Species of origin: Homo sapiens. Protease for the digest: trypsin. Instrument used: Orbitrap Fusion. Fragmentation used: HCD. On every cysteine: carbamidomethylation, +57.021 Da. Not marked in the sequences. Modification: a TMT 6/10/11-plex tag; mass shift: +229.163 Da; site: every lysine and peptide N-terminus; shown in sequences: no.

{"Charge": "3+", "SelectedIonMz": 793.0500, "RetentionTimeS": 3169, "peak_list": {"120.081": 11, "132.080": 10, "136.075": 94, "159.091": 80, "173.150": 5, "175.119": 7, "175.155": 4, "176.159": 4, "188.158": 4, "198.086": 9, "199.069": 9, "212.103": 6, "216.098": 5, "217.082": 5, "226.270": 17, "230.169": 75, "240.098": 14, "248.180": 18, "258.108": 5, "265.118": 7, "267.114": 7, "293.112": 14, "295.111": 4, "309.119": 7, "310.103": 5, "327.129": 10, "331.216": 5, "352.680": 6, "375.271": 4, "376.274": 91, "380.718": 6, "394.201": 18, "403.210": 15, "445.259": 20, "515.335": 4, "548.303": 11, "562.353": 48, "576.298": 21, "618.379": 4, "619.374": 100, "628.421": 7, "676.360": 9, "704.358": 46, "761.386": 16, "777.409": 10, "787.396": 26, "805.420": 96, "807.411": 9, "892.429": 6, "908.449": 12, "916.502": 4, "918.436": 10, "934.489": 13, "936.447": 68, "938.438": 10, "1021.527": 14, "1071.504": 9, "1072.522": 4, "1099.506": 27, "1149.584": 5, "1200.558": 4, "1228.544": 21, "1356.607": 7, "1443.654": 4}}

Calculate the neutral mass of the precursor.
2376.128 Da; that is (m/z − 1.00728) times 3.

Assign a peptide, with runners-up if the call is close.
TNMQTMYEQSEWGWK
Assignment confidence: near certain, 99%

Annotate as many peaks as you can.
Y immonium = 136.08, W immonium = 159.09, int QS-H2O = 198.09, int SE-H2O = 199.07, int QS = 216.10, int SE = 217.08, tag ion = 230.17, int EQ-H2O = 240.10, int EQ = 258.11, int YE-CO = 265.12, int MY-CO = 267.11, int YE = 293.11, int MY = 295.11, b1 = 331.22, y1 = 376.27, b2 = 445.26, a3 = 548.30, y2 = 562.35, b3 = 576.30, y3 = 619.37, a4 = 676.36, b4 = 704.36, b5-H2O = 787.40, a6 = 908.45, b6-H2O = 918.44, y5 = 934.49, b6 = 936.45, y6 = 1021.53, b7 = 1099.51, y7 = 1149.58, a8 = 1200.56, b8 = 1228.54, b9 = 1356.61

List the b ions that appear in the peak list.
b1, b2, b3, b4, b6, b7, b8 and b9.

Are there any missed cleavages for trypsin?
The peptide contains none.